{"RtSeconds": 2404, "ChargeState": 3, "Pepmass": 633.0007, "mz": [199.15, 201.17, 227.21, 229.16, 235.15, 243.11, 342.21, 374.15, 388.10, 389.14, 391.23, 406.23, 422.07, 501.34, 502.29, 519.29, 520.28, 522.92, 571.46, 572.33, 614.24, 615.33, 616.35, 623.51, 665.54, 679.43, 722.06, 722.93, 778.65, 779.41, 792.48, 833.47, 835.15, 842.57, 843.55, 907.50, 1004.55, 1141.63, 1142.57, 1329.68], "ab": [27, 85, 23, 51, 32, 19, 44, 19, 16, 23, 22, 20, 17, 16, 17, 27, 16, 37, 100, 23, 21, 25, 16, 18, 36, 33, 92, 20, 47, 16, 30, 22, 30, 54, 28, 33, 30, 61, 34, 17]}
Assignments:
679.43,y5
792.48,y6 +L
907.50,y7 +D
522.92,y8²⁺ +H
1141.63,y9 +P
571.46,y9²⁺
1329.68,y11 +ST
665.54,y11²⁺
722.06,y12²⁺ +I
778.65,y13²⁺ +I
519.29,y13³⁺
835.15,y14²⁺ +L
229.16,b2 +DI
342.21,b3 +L
201.17,a2
1142.57,y9 iso1
Interpretation: DILIISTPHDLPMFER [secure, 99%]
PTMs: none
Monoisotopic mass: 1895.9815 Da
Precursor mass error: -0.7 ppm
Bond coverage: 9 of 15
Measured neutral mass: 1895.980 Da

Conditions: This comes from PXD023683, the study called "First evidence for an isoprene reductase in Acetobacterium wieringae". Experimental condition: organism: enrichment culture (Acetobacterium wieringae and Comamonas sp.); material: cells; medium: H2/bicarbonate minimal medium; treatment: isoprene; time: 10 days. Proteins were cut into peptides with trypsin. Recorded with HCD fragmentation (instrument: Orbitrap Fusion Lumos). MS2 resolution: low (0.5 m/z tolerance).